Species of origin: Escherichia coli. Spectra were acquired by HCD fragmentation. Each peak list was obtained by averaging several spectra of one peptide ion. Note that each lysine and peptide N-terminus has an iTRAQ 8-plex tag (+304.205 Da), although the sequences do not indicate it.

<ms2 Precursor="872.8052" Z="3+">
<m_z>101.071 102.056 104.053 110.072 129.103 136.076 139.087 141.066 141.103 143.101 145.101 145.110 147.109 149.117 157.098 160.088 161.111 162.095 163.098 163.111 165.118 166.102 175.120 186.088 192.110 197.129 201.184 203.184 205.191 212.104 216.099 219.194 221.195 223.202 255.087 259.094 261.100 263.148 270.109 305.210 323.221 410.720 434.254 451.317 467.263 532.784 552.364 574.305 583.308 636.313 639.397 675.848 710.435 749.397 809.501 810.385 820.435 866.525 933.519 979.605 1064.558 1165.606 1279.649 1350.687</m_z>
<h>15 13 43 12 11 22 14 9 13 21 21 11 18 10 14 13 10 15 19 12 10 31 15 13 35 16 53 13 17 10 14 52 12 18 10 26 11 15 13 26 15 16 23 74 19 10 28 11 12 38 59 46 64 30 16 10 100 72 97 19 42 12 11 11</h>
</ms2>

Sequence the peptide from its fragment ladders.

Neutral mass 2615.394 Da (precursor m/z 872.8052, 3+).

y ions in order from the C-terminus, measured from water plus a proton (19.018):
y1 451.317: +432.299 = K(+304.21)
y2 552.364: +101.047 = T
y3 639.397: +87.033 = S
y4 710.435: +71.038 = A
y5 809.501: +99.066 = V
y6 866.525: +57.024 = G
y7 979.605: +113.080 = L/I
The gap from the last y ion to the whole peptide (MH+) is 1636.80, which corresponds to a gap of unknown composition

b series, read from the N-terminus, starting from a proton (1.007):
b1 434.254: +433.247 = E with the terminal +304.21
b3 636.313: +202.059 = tentatively A + M, or C + V, or D + S, order unknown
b4 749.397: +113.084 = L/I
b5 820.435: +71.038 = A
b6 933.519: +113.084 = L/I
b7 1064.558: +131.039 = M
b8 1165.606: +101.048 = T
b9 1279.649: +114.043 = N
b10 1350.687: +71.038 = A

The complement of y 979.605 lies 287.12 from b 1350.687: tentatively T + W, order unknown

Together the steps give E[202.059 Da]LALMTNA[287.12 Da]LGVASTK, with each open stretch written as its mass. L = Leu or Ile.

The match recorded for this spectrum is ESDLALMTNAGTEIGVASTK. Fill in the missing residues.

SD accounts for the 202.059 gap (calc. 202.059).
GTE accounts for the 287.12 gap (calc. 287.112).
The peptide's calculated mass is 2615.394 Da.

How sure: 99%
Ions assigned:
imm(E) 102.056
imm(M) 104.053
int GV-CO 129.103
int GV 157.098
int NA 186.088
int TN 216.099
whole tag 305.210
b1 434.254
y1 451.317
y2 552.364
b3 636.313
y3 639.397
y4 710.435
b4 749.397
y5 809.501
b5 820.435
y6 866.525
b6 933.519
y7 979.605
b7 1064.558
b8 1165.606
b9 1279.649
b10 1350.687